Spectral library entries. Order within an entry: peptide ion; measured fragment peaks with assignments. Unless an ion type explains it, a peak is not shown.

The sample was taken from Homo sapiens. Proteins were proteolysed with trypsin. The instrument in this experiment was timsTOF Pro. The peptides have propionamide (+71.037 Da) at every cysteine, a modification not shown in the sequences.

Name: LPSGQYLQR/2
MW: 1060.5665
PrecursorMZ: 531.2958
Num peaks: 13
303.180 31 y2
370.171 31 internal PSGQ
416.263 71 y3
522.291 30 precursor-H2O++
579.325 198 y4
690.356 27 y5-NH3
707.388 32 y5
764.406 383 y6
833.421 49 y7-H2O
851.436 999 y7
930.472 54 y8-H2O
931.472 102 y8-NH3
948.490 872 y8
Probability: 99%

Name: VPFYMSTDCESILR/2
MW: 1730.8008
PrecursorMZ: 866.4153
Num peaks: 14
408.194 101 internal PFY
488.319 21 y4
507.261 32 b4
638.300 74 b5
791.409 61 y6
906.433 28 y7
941.408 25 b8
1007.475 41 y8
1094.514 148 y9
1225.556 135 y10
1388.620 83 y11
1535.680 75 y12
1632.741 278 y13
1731.808 999 precursor
Probability: 99%

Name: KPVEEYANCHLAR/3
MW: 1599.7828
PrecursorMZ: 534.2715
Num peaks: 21
359.239 362 y3
455.212 174 internal PVEE
491.573 188 y12+++
496.302 531 y4
509.751 155 y8++
528.595 260 precursor-NH3+++
583.309 306 b5
618.273 204 internal PVEEY
653.321 135 y5-NH3
670.344 720 y5
746.372 261 b6
784.388 989 y6
817.404 181 b7
855.425 715 y7
931.461 185 b8
1018.483 563 y8
1147.535 417 y9
1259.568 259 y10-NH3
1276.582 638 y10
1455.677 132 y12-NH3
1472.690 999 y12
Probability: 99%

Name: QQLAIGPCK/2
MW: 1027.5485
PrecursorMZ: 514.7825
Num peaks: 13
240.099 110 b2-NH3
321.160 162 y2
352.199 85 b3-H2O
353.184 317 b3-NH3
418.211 326 y3
423.233 196 b4-H2O
475.232 999 y4
588.316 546 y5
593.340 396 b6-H2O
659.356 584 y6
772.437 677 y7
864.437 117 b8-H2O
883.469 89 y8-NH3
Probability: 99%